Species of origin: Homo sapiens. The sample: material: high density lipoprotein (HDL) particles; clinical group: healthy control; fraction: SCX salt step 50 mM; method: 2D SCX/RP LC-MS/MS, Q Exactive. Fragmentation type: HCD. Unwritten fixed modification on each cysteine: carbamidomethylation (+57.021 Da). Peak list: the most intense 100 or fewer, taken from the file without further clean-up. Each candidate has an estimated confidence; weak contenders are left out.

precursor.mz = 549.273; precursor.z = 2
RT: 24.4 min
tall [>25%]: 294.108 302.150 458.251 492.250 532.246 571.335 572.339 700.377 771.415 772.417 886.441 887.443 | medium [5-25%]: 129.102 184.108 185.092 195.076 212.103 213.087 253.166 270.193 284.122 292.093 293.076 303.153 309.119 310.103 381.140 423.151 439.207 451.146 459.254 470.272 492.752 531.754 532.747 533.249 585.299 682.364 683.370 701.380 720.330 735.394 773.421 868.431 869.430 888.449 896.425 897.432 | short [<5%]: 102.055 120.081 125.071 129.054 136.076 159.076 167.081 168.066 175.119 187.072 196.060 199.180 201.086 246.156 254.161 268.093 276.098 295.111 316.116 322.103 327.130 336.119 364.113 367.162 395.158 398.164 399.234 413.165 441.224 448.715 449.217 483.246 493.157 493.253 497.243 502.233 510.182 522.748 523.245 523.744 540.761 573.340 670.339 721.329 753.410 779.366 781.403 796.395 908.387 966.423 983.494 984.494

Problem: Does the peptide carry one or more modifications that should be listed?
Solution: No reportable modification.

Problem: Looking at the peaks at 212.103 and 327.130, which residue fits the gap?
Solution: Peak-to-peak difference 115.027; matches aspartate (D), residue mass 115.027.

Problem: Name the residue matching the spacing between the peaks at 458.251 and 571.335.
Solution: gap=113.084; residue=leucine or isoleucine (L/I); residue mass=113.084

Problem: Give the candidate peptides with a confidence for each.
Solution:
1) NPDAEIRPW (99%)

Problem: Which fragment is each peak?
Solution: 302.150 = y2; 458.251 = y3; 571.335 = y4; 700.377 = y5; 771.415 = y6; 886.441 = y7; 983.494 = y8; 492.250 = y8++; 212.103 = b2; 327.130 = b3; 398.164 = b4; 796.395 = b7; 441.224 = y3-NH3; 682.364 = y5-H2O; 753.410 = y6-H2O; 868.431 = y7-H2O; 483.246 = y8-H2O++; 195.076 = b2-NH3; 309.119 = b3-H2O; 310.103 = b3-NH3; 381.140 = b4-NH3; 510.182 = b5-NH3; 779.366 = b7-NH3; 184.108 = a2; 540.761 = prec-NH3++; 159.076 = int. DA-CO; 185.092 = int. PD-CO; 187.072 = int. DA; 201.086 = int. AE; 213.087 = int. PD; 254.161 = int. RP; 270.193 = int. IR; 284.122 = int. PDA; 316.116 = int. DAE; 399.234 = int. EIR; 413.165 = int. PDAE; 470.272 = int. AEIR; 102.055 = imm(E); 303.153 = y2 isotope; 459.254 = y3 isotope; 492.752 = y8++ isotope; 493.253 = y8++ 2nd isotope; 572.339 = y4 isotope; 573.340 = y4 2nd isotope; 683.370 = y5-H2O isotope; 701.380 = y5 isotope; 772.417 = y6 isotope; 773.421 = y6 2nd isotope; 869.430 = y7-H2O isotope; 887.443 = y7 isotope; 888.449 = y7 2nd isotope; 984.494 = y8 isotope

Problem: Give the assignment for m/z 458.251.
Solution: The peak at m/z 458.251 is y3: the last 3 residues (RPW), charge 1+.